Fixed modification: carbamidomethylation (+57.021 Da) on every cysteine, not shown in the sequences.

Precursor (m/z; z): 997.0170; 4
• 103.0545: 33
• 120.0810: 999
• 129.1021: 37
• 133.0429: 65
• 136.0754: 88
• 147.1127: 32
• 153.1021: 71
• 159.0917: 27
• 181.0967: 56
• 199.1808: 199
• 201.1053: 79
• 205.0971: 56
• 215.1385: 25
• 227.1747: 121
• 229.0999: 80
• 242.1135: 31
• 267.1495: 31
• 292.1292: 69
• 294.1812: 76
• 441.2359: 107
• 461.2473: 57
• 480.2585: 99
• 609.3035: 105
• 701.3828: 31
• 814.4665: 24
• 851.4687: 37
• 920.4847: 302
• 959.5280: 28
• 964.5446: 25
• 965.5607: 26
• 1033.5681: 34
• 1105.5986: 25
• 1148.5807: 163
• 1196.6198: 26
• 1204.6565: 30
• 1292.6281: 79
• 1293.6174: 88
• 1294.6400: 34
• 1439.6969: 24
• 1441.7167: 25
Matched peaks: 147.1127 y(1) | 294.1812 y(2) | 480.2585 y(3) | 609.3035 y(4) | 920.4847 y(7) | 1148.5807 y(9) | 1292.6281 y(11) | 1439.6969 y(12) | 227.1747 b(2) | 701.3828 b(7) | 814.4665 b(8) | 1204.6565 b(11) | 129.1021 y(1)-H2O | 959.5280 b(9)-H2O | 199.1808 a(2) | 201.1053 internal PM-CO | 205.0971 internal FG | 215.1385 internal LT | 229.0999 internal PM | 242.1135 internal GSP | 292.1292 internal YQ | 441.2359 internal PTIE | 120.0810 imm(F) | 133.0429 imm(C(cam)) | 136.0754 imm(Y) | 159.0917 imm(W)
Sequences that fit:
#1 ILTSANTLYQVIANRPALLDCAFFGSPMPTIEWFK - probable, 90%
Precursor error: +1.8 ppm
Matched intensity: 84%
Backbone bonds with an ion: 12 of 34
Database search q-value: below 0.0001
Species: Mus musculus
Observed mass: 3984.039 Da
Residues the ladder does not order: T3-T7, Y9-V11, I12-F23, G25-S26, P27-M28, P29-I31

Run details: Organism of origin: Mus musculus. Conditions of this sample: strain: C57BL/6J; material: hippocampus; time: 7 days after status epilepticus induction. Proteins were cut into peptides with trypsin. Instrument of acquisition: Q Exactive.